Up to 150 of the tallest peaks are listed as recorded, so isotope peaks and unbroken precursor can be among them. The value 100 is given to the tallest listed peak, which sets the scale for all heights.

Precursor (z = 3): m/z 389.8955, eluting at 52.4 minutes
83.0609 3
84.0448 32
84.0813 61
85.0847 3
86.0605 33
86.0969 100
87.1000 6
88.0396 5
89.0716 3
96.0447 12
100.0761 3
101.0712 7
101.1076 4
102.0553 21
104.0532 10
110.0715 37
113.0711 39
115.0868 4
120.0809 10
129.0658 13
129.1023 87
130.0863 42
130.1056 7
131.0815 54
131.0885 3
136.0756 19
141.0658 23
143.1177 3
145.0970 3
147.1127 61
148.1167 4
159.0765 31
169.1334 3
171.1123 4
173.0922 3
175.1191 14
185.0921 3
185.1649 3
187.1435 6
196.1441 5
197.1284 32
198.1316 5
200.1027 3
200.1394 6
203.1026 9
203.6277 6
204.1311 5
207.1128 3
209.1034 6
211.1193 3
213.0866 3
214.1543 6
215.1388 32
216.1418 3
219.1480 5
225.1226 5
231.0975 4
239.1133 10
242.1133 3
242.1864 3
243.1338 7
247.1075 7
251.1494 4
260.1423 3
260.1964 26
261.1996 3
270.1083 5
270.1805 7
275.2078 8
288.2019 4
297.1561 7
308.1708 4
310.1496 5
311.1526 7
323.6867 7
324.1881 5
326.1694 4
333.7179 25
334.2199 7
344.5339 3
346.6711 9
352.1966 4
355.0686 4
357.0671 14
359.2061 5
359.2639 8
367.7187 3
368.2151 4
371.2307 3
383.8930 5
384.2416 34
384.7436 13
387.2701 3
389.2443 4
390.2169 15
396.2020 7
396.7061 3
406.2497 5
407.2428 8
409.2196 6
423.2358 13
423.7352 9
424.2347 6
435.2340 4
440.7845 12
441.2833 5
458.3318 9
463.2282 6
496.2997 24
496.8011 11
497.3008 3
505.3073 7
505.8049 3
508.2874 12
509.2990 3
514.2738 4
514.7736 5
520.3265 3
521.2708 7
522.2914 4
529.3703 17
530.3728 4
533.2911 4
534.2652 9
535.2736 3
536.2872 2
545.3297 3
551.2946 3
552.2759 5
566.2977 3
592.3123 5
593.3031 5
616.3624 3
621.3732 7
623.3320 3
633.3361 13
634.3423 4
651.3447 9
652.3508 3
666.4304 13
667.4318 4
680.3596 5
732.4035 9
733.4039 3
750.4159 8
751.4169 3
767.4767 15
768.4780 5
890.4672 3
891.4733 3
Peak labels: 84.0448 = immonium E-H2O; 84.0813 = immonium K-NH3; 85.0847 = immonium K-NH3 M+1; 86.0969 = immonium L/I; 87.1000 = immonium L/I M+1; 101.1076 = immonium K; 102.0553 = immonium E; 110.0715 = immonium H; 129.1023 = y_1-H2O; 130.0863 = y_1-NH3; 130.1056 = y_1-H2O M+1; 131.0815 = a_2; 131.0885 = y_1-NH3 M+1; 141.0658 = b_2-H2O; 143.1177 = int(AV-CO); 147.1127 = y_1; 148.1167 = y_1 M+1; 159.0765 = b_2; 171.1123 = int(AV); 187.1435 = int(IT-CO); 197.1284 = int(IT-H2O); 198.1316 = int(IT-H2O) M+1; 203.1026 = int(TE-CO); 209.1034 = int(HA); 211.1193 = int(TH-CO); 213.0866 = int(TE-H2O); 215.1388 = int(IT); 216.1418 = int(IT) M+1; 225.1226 = int(EI-H2O); 231.0975 = int(TE); 239.1133 = int(TH); 242.1864 = y_2-H2O; 243.1338 = int(EI); 260.1964 = y_2; 261.1996 = y_2 M+1; 270.1083 = b_3-H2O; 270.1805 = int(AVV); 308.1708 = int(HAV); 310.1496 = int(THA); 311.1526 = b_6-H2O 2+; 333.7179 = y_6 2+; 334.2199 = y_6 2+ M+1; 346.6711 = b_7-H2O 2+; 352.1966 = int(ITH); 359.2639 = y_3; 383.8930 = precursor-H2O 3+; 384.2416 = y_7 2+; 384.7436 = y_7 2+ M+1; 396.2020 = b_8-H2O 2+; 396.7061 = b_8-H2O 2+ M+1; 407.2428 = int(HAVV); 409.2196 = int(THAV); 423.2358 = int(ITHA); 440.7845 = y_8 2+; 441.2833 = y_8 2+ M+1; 458.3318 = y_4; 496.2997 = y_9-H2O 2+; 496.8011 = y_9-H2O 2+ M+1; 497.3008 = y_9-H2O 2+ M+2; 505.3073 = y_9 2+; 505.8049 = y_9 2+ M+1; 529.3703 = y_5; 530.3728 = y_5 M+1; 666.4304 = y_6; 667.4318 = y_6 M+1; 767.4767 = y_7; 768.4780 = y_7 M+1; 890.4672 = b_9-H2O; 891.4733 = b_9-H2O M+1
Likeliest peptide: GTEITHAVVIK, near certain, 99%
Elemental formula: C52H90N14O16
Backbone bonds with an ion: 9 of 10
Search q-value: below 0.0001

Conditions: The study's record names Homo sapiens and Mus musculus. The peptides come from proteins digested with trypsin. These spectra were measured on Q Exactive.